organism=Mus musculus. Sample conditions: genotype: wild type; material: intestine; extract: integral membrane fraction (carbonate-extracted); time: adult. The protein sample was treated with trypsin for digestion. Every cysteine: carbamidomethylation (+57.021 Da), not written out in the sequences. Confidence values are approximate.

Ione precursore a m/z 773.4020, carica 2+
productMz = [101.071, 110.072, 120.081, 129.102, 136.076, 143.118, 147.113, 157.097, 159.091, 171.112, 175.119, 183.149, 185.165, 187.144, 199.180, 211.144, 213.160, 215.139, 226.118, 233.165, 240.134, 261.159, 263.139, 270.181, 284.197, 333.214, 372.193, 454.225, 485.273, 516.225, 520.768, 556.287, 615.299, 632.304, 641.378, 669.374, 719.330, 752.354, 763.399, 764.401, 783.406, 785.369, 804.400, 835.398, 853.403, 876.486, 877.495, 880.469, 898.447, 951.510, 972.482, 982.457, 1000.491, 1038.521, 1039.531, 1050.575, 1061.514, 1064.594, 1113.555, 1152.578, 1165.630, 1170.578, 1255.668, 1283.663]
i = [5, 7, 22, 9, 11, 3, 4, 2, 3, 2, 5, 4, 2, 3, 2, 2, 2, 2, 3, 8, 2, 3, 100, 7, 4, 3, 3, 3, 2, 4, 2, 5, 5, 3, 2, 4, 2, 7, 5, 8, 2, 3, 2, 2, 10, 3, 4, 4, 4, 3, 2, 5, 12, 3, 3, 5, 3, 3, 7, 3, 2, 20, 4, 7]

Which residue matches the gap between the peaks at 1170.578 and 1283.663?
Between the peaks lies a gap of 113.085, matching leucine or isoleucine (L/I), for which the residue mass is 113.084.

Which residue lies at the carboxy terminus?
Phenylalanine (F)

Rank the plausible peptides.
{"DTDIAVHTFLGIPF": 0.99}

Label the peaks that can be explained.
{"immonium H": 110.072, "immonium F": 120.081, "AV-CO internal": 143.118, "AV internal": 171.112, "IP-CO internal": 183.149, "IP internal": 211.144, "FL-CO internal": 233.165, "FL internal": 261.159, "y2": 263.139, "IAV internal": 284.197, "b5": 516.225, "b6": 615.299, "b7": 752.354, "precursor-H2O++": 764.401, "b8-H2O": 835.398, "b8": 853.403, "b9-H2O": 982.457, "b10": 1113.555, "b11": 1170.578, "a12": 1255.668, "b12": 1283.663}